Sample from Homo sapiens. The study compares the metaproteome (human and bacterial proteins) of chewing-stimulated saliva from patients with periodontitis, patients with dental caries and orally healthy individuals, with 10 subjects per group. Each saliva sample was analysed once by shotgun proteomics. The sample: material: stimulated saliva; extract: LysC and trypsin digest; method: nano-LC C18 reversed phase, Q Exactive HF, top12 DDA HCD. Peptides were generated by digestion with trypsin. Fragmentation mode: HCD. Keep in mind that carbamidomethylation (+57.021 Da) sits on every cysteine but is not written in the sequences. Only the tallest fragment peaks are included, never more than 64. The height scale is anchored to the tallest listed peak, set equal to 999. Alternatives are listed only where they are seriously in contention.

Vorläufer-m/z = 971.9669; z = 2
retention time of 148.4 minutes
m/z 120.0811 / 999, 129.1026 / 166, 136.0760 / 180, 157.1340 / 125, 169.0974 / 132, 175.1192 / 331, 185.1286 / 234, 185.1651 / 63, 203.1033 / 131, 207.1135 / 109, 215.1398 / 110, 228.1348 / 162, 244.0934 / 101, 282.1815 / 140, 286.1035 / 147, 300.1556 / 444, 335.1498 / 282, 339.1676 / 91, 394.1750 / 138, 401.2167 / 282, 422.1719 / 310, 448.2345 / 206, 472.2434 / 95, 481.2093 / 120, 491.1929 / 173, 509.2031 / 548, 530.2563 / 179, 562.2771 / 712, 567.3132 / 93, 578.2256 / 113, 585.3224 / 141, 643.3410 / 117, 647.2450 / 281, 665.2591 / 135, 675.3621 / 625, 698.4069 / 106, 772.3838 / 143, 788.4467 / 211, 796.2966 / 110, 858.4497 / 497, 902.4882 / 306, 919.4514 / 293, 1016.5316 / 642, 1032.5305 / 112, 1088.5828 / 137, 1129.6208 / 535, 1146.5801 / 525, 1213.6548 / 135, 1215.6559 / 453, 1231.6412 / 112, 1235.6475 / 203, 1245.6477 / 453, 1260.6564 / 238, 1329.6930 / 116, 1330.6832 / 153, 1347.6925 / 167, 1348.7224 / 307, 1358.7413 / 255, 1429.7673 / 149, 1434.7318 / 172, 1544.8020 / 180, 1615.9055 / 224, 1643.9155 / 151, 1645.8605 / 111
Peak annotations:
mz,ion
175.1192,y1
335.1498,y2
448.2345,y3
562.2771,y4
675.3621,y5
788.4467,y6
902.4882,y7
1016.5316,y8
1129.6208,y9
1260.6564,y10
1347.6925,y11
1434.7318,y12
422.1719,b3
509.2031,b4
491.1929,b4-18
578.2256,b5-18
665.2591,b6-18
796.2966,b7-18
394.1750,a3
481.2093,a4
228.1348,internal LN
120.0811,F immonium
136.0760,Y immonium
Proposed peptide: [Gln->pyro-Glu]-QYFSSSMLNNIINLCR [0.99]
Modifications: cyclisation to pyroglutamate on the N-terminus
Elemental formula: C84H131N23O26S2
Calculated mass: 1941.9077 Da
Protein: Plakophilin-1 (PKP1, Q13835)
Location: 678-693
Species: Homo sapiens
Residues the ladder does not order: Q1-F3